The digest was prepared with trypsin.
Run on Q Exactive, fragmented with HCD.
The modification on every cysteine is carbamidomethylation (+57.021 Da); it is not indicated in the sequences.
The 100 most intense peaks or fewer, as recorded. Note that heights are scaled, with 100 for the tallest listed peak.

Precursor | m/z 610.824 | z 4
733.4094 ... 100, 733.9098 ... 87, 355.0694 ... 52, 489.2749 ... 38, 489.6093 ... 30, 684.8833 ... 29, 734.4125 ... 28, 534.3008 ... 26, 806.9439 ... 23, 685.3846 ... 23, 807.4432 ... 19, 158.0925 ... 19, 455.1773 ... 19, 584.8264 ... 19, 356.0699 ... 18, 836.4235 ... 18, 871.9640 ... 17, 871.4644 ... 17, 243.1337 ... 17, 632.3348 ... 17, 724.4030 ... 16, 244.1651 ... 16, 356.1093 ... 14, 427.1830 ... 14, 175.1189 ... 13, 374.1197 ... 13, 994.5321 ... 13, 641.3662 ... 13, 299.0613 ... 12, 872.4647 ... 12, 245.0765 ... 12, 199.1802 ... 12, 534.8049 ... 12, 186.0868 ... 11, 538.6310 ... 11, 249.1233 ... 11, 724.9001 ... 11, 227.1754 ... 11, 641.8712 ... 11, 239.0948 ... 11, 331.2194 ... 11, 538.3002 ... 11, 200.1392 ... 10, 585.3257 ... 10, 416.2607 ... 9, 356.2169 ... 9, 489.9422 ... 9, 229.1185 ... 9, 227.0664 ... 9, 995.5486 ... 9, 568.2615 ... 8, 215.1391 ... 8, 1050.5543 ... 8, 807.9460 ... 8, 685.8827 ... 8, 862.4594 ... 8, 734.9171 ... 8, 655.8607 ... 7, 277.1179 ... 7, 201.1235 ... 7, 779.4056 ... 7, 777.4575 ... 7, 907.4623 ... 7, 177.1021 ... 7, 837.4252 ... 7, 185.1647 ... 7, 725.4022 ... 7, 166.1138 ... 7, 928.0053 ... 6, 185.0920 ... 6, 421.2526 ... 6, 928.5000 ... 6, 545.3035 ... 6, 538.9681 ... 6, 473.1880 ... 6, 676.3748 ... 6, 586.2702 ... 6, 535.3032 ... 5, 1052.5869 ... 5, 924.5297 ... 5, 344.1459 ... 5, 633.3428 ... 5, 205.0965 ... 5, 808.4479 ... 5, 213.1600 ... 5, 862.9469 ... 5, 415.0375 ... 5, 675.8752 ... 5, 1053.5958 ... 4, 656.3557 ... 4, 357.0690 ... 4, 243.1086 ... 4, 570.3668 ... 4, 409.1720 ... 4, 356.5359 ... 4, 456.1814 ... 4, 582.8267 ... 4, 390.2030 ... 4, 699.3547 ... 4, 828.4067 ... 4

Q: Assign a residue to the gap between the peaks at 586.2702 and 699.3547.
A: For a gap of 113.0845, the match is leucine or isoleucine (L/I), with residue mass 113.0841.

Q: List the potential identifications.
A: EDEVLLEFPSLTPEKPLGDRR [0.99]

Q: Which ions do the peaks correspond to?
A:
158.0925: y1-NH3
166.1138: y2++
175.1189: y1
185.0920: int(PS)
185.1647: int(VL-CO)
199.1802: int(LL-CO)
201.1235: int(SL)
213.1600: int(VL)
215.1391: int(LT)
227.0664: b2-H2O
227.1754: int(LL)
229.1185: int(EV)
243.1337: y4-H2O++
245.0765: b2
249.1233: int(EF-CO)
277.1179: int(EF)
331.2194: y2
344.1459: int(DEV)
356.1093: b3-H2O
356.2169: int(LLE)
356.5359: y9+++
374.1197: b3
390.2030: int(LEF)
421.2526: y7++
455.1773: b4-H2O
456.1814: b4-H2O iso1
473.1880: b4
489.2749: y13+++
489.6093: y13+++ iso1
489.9422: y13+++ iso2
534.3008: y9++
534.8049: y9++ iso1
535.3032: y9++ iso2
538.3002: y14+++
538.6310: y14+++ iso1
538.9681: y14+++ iso2
568.2615: b5-H2O
584.8264: y10++
585.3257: y10++ iso1
586.2702: b5
641.3662: y11++
641.8712: y11++ iso1
675.8752: y12-H2O++
676.3748: y12-NH3++
684.8833: y12++
685.3846: y12++ iso1
685.8827: y12++ iso2
699.3547: b6
724.4030: y13-H2O++
724.9001: y13-H2O++ iso1
725.4022: y13-H2O++ iso2
733.4094: y13++
733.9098: y13++ iso1
734.4125: y13++ iso2
734.9171: y13++ iso3
806.9439: y14++
807.4432: y14++ iso1
807.9460: y14++ iso2
808.4479: y14++ iso3
862.4594: y15-H2O++
862.9469: y15-NH3++
871.4644: y15++
871.9640: y15++ iso1
872.4647: y15++ iso2
928.0053: y16++
928.5000: y16++ iso1
Another precursor seems to contribute: LGAIHSVVFAGFSEGALR (3+, m/z 611.00): y4 416.2607, y5 545.3035, y6 632.3348, b8 777.4575, y7 779.4056, y8 836.4235, y9 907.4623, b9 924.5297, b11 1052.5869